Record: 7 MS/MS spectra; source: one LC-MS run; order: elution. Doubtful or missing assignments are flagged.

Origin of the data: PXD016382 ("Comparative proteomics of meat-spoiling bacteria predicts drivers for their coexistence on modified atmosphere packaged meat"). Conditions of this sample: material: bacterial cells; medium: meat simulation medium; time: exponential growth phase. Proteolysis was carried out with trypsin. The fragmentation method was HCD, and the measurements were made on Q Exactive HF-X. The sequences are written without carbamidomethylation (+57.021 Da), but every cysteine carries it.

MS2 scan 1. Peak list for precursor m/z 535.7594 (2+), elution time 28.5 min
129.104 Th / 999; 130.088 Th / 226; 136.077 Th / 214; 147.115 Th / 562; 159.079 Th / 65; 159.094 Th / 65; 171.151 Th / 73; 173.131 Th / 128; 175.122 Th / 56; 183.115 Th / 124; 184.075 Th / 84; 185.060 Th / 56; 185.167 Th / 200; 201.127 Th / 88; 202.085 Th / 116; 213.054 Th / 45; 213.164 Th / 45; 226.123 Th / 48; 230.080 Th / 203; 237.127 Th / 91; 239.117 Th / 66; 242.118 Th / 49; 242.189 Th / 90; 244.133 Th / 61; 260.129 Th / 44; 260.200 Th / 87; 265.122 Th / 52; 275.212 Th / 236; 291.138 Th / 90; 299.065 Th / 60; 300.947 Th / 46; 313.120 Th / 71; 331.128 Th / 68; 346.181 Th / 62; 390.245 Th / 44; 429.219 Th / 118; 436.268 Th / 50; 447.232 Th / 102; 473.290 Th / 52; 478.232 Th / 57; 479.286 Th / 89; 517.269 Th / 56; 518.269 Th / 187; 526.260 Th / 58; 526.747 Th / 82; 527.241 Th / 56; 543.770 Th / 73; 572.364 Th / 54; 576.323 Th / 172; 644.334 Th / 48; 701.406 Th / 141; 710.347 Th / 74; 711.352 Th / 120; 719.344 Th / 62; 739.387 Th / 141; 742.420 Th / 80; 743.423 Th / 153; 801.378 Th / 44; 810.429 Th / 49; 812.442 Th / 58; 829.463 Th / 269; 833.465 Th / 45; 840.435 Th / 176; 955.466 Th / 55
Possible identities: {"NDTYWDKK as its M+1 isotope": "secure, 99%"}
Calculated monoisotopic mass: 1068.4876 Da
Neutral mass: 1069.504 Da (M+1 peak)
Residues the ladder does not order: W5-D6
Fragment assignments: [(129.104, "y1-H2O"), (130.088, "y1-NH3"), (136.077, "imm. Y"), (147.115, "y1"), (159.094, "imm. W"), (202.085, "a2"), (213.054, "b2-NH3"), (230.080, "b2"), (275.212, "y2"), (313.120, "b3-H2O"), (331.128, "b3"), (478.232, "y7++"), (526.747, "precursor-NH3++"), (576.323, "y4"), (739.387, "y5"), (840.435, "y6"), (955.466, "y7")]

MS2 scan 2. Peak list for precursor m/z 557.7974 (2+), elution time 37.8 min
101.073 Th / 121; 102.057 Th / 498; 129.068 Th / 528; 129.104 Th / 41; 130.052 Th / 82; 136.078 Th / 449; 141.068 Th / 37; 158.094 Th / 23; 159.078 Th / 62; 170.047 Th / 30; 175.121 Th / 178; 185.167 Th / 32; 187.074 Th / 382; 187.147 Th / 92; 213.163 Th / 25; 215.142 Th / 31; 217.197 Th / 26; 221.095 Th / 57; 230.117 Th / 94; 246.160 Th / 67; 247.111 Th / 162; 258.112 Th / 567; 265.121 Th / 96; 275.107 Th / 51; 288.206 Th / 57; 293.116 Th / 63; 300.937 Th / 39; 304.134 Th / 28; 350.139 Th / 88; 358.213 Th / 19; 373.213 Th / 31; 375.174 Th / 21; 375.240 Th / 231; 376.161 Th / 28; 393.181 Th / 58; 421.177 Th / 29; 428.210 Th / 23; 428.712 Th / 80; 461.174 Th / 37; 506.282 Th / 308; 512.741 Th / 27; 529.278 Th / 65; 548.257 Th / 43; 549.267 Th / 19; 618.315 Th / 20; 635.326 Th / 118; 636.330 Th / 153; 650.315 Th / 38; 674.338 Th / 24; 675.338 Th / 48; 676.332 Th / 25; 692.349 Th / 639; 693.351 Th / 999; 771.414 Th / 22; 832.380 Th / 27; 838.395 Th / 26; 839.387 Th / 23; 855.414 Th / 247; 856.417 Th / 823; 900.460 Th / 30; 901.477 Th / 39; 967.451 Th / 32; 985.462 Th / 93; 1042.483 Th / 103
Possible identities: unassigned
Neutral mass: 1113.580 Da

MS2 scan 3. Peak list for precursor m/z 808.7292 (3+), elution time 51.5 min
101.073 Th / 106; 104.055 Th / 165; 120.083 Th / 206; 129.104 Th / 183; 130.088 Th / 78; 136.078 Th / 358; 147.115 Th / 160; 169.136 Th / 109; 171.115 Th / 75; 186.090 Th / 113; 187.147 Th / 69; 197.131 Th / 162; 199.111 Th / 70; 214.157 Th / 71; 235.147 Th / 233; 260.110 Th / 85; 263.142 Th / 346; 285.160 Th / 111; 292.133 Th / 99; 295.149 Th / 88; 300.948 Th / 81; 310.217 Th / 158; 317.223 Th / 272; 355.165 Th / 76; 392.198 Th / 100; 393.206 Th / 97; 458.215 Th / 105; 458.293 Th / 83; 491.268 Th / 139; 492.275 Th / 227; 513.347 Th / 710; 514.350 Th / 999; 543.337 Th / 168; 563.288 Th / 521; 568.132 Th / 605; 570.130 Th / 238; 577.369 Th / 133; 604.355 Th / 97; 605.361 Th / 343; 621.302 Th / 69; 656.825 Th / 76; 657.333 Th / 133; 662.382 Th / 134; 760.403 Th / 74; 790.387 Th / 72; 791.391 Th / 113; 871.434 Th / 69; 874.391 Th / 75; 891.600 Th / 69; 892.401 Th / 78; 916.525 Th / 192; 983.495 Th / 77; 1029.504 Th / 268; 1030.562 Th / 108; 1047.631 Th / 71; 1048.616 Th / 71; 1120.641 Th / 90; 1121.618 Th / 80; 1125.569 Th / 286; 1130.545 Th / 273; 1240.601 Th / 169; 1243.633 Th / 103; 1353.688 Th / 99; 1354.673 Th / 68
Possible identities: {"TPMQWDETENAGFSTGKPWLK as its M+1 isotope": "probable, 90%"}
Calculated monoisotopic mass: 2422.1263 Da
From protein: Alpha,alpha-phosphotrehalase (treC, A0A7Z8D0K5)
Location: 414-434
Neutral mass: 2423.166 Da (M+1 peak)
Residues the ladder does not order: T1-P2, M3-Q4, W5-A11, G12-K17, P18-L20
Fragment assignments: [(101.073, "imm. Q"), (104.055, "imm. M"), (120.083, "imm. F"), (129.104, "y1-H2O"), (130.088, "y1-NH3"), (147.115, "y1"), (171.115, "a2"), (199.111, "b2"), (458.215, "b4"), (543.337, "y4"), (983.495, "y17++"), (1120.641, "y10")]

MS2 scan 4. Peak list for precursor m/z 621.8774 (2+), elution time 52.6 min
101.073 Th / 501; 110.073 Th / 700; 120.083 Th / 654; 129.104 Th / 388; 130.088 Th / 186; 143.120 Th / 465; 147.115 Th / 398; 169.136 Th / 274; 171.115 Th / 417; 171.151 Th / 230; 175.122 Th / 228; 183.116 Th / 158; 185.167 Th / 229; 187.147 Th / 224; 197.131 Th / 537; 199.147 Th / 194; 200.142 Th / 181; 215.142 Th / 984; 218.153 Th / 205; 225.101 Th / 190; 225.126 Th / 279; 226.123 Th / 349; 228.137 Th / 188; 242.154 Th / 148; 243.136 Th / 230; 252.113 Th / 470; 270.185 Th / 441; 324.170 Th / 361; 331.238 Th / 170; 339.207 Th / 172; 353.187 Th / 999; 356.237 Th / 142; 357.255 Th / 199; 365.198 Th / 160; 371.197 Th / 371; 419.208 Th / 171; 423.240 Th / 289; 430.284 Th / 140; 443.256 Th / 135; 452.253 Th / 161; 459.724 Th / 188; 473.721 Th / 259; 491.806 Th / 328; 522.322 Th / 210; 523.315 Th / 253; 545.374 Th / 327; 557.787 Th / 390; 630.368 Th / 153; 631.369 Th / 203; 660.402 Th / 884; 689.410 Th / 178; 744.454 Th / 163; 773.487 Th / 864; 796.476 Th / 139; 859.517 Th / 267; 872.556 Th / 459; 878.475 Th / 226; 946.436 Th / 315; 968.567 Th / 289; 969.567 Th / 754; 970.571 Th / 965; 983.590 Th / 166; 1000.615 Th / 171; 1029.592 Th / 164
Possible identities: {"EIQVLN[+0.9840]TLLAK": "secure, 99%"}
Calculated monoisotopic mass: 1241.7231 Da
From protein: Catabolite control protein A (ccpA, A0A4R9CF12)
Location: 108-118
Neutral mass: 1241.740 Da
Residues the ladder does not order: E1-I2, T7-L8
Fragment assignments: [(101.073, "imm. Q"), (129.104, "y1-H2O"), (130.088, "y1-NH3"), (147.115, "y1"), (200.142, "y2-H2O"), (215.142, "a2"), (218.153, "y2"), (225.126, "b2-H2O"), (243.136, "b2"), (331.238, "y3"), (353.187, "b3-H2O"), (371.197, "b3"), (443.256, "LN[+0.9840]TL internal"), (452.253, "b4-H2O"), (491.806, "y9-H2O++"), (545.374, "y5"), (660.402, "y6"), (773.487, "y7"), (872.556, "y8"), (983.590, "y9-NH3"), (1000.615, "y9")]

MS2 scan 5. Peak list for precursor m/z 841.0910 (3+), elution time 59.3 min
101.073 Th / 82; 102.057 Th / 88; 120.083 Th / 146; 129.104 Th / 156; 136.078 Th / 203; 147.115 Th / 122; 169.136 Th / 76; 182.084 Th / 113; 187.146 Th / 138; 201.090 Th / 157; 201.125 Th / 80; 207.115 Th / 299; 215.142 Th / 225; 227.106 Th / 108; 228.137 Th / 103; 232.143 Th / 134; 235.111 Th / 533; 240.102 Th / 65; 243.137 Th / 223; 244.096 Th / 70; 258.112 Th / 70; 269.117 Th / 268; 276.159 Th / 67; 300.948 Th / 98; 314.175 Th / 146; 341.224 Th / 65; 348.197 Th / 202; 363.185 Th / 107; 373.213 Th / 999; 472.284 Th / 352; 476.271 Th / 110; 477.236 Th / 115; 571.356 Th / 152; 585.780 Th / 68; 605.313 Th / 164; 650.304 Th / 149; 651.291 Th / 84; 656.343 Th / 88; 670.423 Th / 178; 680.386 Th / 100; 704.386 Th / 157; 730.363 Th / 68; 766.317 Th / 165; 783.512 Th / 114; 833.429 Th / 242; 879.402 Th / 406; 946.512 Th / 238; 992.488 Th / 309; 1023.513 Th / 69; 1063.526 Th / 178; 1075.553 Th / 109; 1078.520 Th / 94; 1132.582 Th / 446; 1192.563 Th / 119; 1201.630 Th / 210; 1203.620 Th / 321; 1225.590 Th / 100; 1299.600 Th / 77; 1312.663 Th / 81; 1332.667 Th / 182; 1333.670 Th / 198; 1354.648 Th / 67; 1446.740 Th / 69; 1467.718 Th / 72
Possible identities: {"KDEFMDIIAEQN[+0.9840]GDMLVVVPEK": "probable, 95%"}
Calculated monoisotopic mass: 2520.2128 Da
Neutral mass: 2520.251 Da
Residues the ladder does not order: K1-M5, N12-M15
Fragment assignments: [(101.073, "imm. Q"), (102.057, "imm. E"), (120.083, "imm. F"), (129.104, "y1-H2O"), (147.115, "y1"), (227.106, "b2-NH3"), (276.159, "y2"), (314.175, "IAE internal"), (373.213, "y3"), (472.284, "y4"), (571.356, "y5"), (651.291, "b5"), (656.343, "y12-H2O++"), (670.423, "y6"), (766.317, "b6"), (783.512, "y7"), (879.402, "b7"), (992.488, "b8"), (1063.526, "b9"), (1192.563, "b10"), (1201.630, "y11"), (1312.663, "y12-NH3")]

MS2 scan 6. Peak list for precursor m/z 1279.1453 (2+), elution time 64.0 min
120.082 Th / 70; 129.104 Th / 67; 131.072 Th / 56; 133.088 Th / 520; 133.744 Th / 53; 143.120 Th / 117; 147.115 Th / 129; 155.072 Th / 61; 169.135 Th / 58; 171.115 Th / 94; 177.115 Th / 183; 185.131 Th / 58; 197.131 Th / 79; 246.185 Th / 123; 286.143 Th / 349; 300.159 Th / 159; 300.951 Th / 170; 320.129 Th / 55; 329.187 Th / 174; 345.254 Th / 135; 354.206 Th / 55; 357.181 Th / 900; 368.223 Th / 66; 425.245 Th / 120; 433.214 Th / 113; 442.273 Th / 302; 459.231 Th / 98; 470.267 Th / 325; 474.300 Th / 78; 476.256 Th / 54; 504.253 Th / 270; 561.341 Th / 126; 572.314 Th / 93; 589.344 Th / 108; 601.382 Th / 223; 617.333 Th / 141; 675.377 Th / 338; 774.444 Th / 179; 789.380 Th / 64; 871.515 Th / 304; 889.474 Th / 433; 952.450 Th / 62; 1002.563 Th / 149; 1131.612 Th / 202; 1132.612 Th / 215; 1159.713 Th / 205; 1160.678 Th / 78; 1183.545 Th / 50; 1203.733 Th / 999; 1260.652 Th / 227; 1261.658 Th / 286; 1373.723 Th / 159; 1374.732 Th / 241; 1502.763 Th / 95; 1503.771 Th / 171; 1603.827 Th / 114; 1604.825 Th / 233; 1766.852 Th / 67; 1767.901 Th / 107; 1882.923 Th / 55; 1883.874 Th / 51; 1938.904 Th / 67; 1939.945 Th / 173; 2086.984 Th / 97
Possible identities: {"GIDALFGDYTELEEIDVNSEVVK as its M+2 isotope": "secure, 99%"}
Calculated monoisotopic mass: 2554.2326 Da
Neutral mass: 2556.276 Da (M+2 peak)
Residues the ladder does not order: G1-I2, G7-D8
Fragment assignments: [(120.082, "imm. F"), (129.104, "y1-H2O"), (143.120, "a2"), (147.115, "y1"), (171.115, "b2"), (246.185, "y2"), (286.143, "b3"), (300.159, "IDA internal"), (320.129, "FGD internal"), (329.187, "a4"), (345.254, "y3"), (357.181, "b4"), (433.214, "LFGD internal"), (442.273, "a5"), (470.267, "b5"), (474.300, "y4"), (561.341, "y5"), (589.344, "a6"), (617.333, "b6"), (675.377, "y6"), (774.444, "y7"), (789.380, "b8"), (889.474, "y8"), (952.450, "b9"), (1002.563, "y9"), (1131.612, "y10"), (1132.612, "y10 iso1"), (1260.652, "y11"), (1261.658, "y11 iso1"), (1373.723, "y12"), (1374.732, "y12 iso1"), (1502.763, "y13"), (1503.771, "y13 iso1"), (1603.827, "y14"), (1604.825, "y14 iso1")]

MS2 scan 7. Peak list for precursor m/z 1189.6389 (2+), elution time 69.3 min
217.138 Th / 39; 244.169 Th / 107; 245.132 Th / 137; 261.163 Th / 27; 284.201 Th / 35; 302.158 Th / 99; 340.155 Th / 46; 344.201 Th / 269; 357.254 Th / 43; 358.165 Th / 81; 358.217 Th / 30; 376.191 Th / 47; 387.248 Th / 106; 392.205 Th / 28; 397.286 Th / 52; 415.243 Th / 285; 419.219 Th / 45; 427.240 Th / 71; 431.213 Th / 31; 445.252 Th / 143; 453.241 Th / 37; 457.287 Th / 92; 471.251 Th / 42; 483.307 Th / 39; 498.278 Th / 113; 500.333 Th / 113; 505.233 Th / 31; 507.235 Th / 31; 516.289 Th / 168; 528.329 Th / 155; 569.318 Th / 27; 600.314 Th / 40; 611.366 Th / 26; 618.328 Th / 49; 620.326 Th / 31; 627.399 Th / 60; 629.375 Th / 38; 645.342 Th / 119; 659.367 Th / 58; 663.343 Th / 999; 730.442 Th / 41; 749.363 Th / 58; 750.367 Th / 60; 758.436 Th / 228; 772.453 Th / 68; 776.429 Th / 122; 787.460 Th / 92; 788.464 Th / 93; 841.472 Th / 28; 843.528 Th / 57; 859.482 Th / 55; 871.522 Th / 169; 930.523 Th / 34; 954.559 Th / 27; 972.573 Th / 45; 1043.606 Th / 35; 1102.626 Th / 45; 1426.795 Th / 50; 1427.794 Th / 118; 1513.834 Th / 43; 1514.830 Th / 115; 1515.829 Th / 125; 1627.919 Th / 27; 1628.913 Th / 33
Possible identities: {"ELDLFMISPEVGSGLPFWLPK as its M+3 isotope": "probable, 90%"}
Calculated monoisotopic mass: 2374.2283 Da
From protein: Threonine--tRNA ligase (thrS, A0A2R7ZZW9)
Location: 249-269
Neutral mass: 2377.263 Da (M+3 peak)
Residues the ladder does not order: E1-D3, F5-M6, P9-L15, P16-W18, P20-K21
Fragment assignments: [(244.169, "y2"), (340.155, "b3-H2O"), (357.254, "y3"), (358.165, "b3"), (453.241, "b4-H2O"), (471.251, "b4"), (600.314, "b5-H2O"), (749.363, "b6"), (750.367, "b6 iso1"), (787.460, "y6"), (788.464, "y6 iso1"), (1426.795, "y13"), (1427.794, "y13 iso1"), (1513.834, "y14"), (1514.830, "y14 iso1"), (1515.829, "y14 iso2")]